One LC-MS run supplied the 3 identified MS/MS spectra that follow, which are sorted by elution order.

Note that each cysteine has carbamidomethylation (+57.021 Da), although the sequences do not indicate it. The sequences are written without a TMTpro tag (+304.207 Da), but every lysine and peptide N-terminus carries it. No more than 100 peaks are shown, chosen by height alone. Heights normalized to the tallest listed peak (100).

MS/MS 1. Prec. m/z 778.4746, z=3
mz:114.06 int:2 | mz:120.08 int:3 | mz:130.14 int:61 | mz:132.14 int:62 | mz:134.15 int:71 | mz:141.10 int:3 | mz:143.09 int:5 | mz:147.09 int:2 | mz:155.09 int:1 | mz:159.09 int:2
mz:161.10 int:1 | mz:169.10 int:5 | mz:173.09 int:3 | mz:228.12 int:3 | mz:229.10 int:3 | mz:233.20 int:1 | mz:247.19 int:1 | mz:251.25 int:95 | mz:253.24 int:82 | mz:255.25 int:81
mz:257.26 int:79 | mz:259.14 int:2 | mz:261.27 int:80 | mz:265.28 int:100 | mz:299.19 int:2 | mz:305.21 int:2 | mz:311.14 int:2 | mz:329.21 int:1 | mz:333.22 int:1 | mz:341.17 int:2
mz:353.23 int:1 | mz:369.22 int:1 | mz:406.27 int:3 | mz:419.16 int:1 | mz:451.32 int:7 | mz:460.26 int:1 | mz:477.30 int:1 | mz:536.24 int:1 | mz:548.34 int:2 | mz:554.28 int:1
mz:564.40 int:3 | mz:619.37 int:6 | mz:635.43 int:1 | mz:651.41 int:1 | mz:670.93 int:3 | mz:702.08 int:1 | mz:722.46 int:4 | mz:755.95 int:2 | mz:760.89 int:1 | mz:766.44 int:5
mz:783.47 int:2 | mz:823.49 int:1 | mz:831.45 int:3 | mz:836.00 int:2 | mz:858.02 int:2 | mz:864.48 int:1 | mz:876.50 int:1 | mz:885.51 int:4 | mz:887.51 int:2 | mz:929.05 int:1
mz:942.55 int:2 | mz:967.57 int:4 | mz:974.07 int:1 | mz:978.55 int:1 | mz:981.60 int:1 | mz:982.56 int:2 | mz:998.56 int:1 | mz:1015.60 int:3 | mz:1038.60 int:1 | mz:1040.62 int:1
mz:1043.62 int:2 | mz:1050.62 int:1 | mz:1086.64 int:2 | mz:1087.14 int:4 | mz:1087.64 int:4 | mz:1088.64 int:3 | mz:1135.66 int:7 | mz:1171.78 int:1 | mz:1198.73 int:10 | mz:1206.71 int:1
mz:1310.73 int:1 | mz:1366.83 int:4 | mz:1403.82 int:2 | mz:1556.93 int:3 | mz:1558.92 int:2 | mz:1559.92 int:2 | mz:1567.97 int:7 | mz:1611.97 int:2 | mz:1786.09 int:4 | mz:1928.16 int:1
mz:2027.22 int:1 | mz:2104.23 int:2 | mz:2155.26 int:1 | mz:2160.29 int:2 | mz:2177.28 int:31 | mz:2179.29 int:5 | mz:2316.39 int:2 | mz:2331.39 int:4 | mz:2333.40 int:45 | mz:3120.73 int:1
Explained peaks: 451.32 = y1 +K; 564.40 = y2 +I; 635.43 = y3 +A; 722.46 = y4 +S; 967.57 = y7 +GST; 1038.60 = y8 +A; 1135.66 = y9 +P; 1567.97 = y10 +K; 858.02 = y11++ +F; 1786.09 = y12 +A; 929.05 = y13++ +A; 1928.16 = y14 +A; 406.27 = b1 +T; 477.30 = b2 +A; 548.34 = b3 +A; 619.37 = b4 +A; 766.44 = b5 +F; 1198.73 = b6 +K; 1366.83 = b8 +PA; 755.95 = b10++ +GS; 885.51 = b13++ +TSA; 353.23 = y4-NH3++; 876.50 = b13-H2O++; 2333.40 = precursor; 130.14 = reporter ion; 132.14 = reporter ion; 134.15 = reporter ion
Proposed sequence: TAAAFKPAGSTSAIK
Reliability: 90%

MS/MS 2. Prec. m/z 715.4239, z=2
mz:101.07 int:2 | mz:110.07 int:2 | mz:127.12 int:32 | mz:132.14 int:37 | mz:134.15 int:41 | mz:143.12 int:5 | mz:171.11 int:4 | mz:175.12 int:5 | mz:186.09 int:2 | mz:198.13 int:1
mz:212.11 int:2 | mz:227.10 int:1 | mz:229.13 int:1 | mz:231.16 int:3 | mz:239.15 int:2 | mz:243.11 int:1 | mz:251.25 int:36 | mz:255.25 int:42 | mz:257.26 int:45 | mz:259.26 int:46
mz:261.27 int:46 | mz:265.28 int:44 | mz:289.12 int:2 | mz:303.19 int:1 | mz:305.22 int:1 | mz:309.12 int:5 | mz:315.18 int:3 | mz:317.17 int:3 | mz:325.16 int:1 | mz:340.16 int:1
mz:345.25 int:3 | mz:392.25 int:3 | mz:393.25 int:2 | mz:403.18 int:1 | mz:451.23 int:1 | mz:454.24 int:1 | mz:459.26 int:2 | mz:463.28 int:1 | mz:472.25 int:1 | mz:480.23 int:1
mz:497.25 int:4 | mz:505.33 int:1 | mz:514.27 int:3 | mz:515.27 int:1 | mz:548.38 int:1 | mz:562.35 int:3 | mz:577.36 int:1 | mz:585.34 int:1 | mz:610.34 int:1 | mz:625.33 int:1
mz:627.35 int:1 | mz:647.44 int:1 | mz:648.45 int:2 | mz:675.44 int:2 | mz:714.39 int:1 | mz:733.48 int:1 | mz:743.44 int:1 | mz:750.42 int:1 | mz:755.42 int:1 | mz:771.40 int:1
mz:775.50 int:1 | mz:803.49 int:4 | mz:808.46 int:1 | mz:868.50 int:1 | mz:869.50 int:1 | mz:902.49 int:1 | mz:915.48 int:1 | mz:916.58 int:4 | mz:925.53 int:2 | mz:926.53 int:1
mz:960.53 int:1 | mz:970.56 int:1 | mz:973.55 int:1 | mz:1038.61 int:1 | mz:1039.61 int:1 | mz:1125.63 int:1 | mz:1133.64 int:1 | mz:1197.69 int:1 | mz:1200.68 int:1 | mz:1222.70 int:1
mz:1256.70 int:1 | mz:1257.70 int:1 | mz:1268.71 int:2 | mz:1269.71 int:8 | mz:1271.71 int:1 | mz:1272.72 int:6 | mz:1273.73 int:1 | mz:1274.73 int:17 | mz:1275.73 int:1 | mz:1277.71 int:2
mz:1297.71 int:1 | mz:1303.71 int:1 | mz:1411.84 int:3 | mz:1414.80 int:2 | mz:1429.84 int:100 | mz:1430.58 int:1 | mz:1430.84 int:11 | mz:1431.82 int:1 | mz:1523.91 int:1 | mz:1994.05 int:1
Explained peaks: 175.12 = y1 +R; 514.27 = y5; 755.42 = y7 +QL; 868.50 = y8 +L; 925.53 = y9 +G; 1038.61 = y10 +L; 392.25 = b1 +S; 505.33 = b2 +L; 562.35 = b3 +G; 675.44 = b4 +L; 803.49 = b5 +Q; 916.58 = b6 +L; 497.25 = y5-NH3; 610.34 = y6-NH3; 647.44 = a4; 775.50 = a5; 1429.84 = precursor; 101.07 = immonium Q; 127.12 = reporter ion; 132.14 = reporter ion; 134.15 = reporter ion; 515.27 = y5 iso1; 869.50 = y8 iso1; 926.53 = y9 iso1; 1039.61 = y10 iso1; 1430.84 = precursor iso1
Proposed sequence: SLGLQLPGGQR
Reliability: 90%

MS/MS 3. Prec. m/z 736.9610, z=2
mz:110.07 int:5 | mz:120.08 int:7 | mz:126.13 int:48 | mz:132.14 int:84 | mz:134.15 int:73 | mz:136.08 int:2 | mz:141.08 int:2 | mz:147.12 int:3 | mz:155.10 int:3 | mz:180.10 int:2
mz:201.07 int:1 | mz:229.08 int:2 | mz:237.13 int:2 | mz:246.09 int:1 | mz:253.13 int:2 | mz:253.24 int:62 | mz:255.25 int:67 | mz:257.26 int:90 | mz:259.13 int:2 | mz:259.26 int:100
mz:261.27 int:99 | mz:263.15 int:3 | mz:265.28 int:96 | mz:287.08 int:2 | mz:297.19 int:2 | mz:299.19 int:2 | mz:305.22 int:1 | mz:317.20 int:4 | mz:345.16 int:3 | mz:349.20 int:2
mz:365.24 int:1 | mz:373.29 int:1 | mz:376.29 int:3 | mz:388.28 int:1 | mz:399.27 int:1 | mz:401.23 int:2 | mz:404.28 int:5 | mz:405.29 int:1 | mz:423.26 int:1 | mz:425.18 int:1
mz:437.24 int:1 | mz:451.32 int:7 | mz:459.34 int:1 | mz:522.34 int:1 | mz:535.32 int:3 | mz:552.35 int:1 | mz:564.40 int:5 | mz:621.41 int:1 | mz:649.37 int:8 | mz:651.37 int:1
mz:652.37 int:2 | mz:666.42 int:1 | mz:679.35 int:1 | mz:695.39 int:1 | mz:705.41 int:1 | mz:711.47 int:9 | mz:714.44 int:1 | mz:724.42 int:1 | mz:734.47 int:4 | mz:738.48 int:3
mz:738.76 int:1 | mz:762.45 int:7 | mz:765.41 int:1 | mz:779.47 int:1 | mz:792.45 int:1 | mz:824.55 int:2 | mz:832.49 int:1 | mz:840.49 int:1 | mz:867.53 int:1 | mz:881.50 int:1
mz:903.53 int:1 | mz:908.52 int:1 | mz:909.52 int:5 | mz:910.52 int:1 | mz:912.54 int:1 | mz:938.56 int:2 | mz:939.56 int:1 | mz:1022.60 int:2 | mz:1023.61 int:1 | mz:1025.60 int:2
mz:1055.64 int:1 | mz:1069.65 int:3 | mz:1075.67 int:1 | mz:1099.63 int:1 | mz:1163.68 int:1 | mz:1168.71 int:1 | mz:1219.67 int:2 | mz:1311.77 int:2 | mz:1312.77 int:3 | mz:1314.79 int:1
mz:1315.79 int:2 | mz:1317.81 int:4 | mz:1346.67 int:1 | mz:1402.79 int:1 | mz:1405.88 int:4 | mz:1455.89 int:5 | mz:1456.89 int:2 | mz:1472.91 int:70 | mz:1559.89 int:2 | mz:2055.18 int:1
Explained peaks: 451.32 = y1 +K; 564.40 = y2 +L; 711.47 = y3 +F; 824.55 = y4 +I; 1069.65 = y6 +MN; 404.28 = b1 +V; 535.32 = b2 +M; 649.37 = b3 +N; 762.45 = b4 +I; 909.52 = b5 +F; 1022.60 = b6 +L; 376.29 = a1; 1472.91 = precursor; 120.08 = immonium F; 126.13 = reporter ion; 132.14 = reporter ion; 134.15 = reporter ion; 405.29 = b1 iso1; 910.52 = b5 iso1; 1023.61 = b6 iso1
Proposed sequence: VMNIFLK
Reliability: 90%

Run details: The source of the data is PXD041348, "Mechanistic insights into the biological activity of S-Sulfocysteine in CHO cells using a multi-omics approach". Sampled organism(s): Cricetulus griseus. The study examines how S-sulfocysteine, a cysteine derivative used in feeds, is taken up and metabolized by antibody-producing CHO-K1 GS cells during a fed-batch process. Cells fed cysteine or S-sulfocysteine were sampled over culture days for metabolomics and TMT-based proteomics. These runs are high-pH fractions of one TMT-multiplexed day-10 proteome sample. Conditions of this sample: run type: fraction series; strain: CHO-K1 GS; material: cells; extract: tryptic peptides, high pH reversed-phase fraction; fraction: fraction 4. Peptides were produced with trypsin as the protease. MS instrument: timsTOF Pro.